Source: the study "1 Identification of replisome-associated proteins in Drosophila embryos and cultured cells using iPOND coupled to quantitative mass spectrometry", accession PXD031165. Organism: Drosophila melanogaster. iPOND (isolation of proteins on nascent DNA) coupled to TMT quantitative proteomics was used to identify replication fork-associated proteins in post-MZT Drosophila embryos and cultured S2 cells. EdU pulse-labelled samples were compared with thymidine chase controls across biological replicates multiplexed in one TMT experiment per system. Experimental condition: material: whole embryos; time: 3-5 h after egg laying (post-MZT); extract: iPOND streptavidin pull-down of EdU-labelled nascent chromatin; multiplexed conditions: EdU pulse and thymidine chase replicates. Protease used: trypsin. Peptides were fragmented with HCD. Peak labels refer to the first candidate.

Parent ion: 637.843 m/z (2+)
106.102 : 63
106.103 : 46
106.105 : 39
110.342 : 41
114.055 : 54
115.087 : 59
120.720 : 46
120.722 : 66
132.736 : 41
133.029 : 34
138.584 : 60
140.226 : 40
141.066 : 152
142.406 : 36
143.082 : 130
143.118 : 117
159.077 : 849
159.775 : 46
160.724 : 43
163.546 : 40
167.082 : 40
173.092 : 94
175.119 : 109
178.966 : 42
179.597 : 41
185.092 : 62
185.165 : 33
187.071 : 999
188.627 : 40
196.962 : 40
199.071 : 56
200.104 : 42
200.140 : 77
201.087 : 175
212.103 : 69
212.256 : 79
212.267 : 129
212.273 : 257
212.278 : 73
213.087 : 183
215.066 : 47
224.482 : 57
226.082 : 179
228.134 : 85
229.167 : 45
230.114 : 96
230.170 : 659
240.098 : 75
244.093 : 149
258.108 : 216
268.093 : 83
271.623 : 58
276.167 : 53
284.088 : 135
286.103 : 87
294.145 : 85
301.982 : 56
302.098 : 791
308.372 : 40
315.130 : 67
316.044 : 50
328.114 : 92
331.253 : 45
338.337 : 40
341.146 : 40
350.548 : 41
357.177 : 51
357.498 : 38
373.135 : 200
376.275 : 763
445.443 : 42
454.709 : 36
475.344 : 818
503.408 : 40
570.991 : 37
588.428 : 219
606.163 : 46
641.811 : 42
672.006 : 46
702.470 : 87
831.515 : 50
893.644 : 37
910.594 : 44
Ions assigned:
m/z 376.275: y1+
m/z 475.344: y2+
m/z 588.428: y3+
m/z 702.470: y4+
m/z 831.515: y5+
m/z 187.071: b2+
m/z 302.098: b3+
m/z 373.135: b4+
m/z 284.088: b3-H2O+
m/z 159.077: a2+
m/z 115.087: internal AA-CO
m/z 143.082: internal AA
m/z 173.092: internal AE-CO
m/z 200.140: internal NI-CO
m/z 201.087: internal AE
m/z 226.082: internal EN-H2O
m/z 228.134: internal NI
m/z 244.093: internal EN
m/z 258.108: internal ADA
m/z 315.130: internal AEN
m/z 357.177: internal ENI
m/z 230.170: tag ion
Likeliest peptide: DADAAENIVK(+229.16)
Probability correct: 0.99
Other candidates: -
Modified residues: a TMT 6/10/11-plex tag on K10
Matched intensity: 65%
Precursor neutral mass: 1273.671 Da
Stretches of unproven order: D1-A2